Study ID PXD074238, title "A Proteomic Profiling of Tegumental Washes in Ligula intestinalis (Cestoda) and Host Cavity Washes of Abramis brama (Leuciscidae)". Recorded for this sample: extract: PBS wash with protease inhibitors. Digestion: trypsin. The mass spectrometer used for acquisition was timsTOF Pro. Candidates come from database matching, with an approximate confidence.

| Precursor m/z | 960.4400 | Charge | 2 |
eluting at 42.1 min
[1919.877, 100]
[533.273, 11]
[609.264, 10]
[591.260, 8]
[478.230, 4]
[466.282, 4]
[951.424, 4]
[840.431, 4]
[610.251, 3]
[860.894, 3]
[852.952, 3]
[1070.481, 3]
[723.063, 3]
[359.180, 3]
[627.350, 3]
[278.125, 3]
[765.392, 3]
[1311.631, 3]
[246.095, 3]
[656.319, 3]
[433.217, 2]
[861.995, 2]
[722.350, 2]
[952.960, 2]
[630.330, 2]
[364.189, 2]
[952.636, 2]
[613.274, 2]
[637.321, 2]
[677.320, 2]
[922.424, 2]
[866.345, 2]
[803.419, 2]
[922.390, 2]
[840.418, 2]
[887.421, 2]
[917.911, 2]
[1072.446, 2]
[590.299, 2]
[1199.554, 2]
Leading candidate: none found
Neutral mass: 1918.865 Da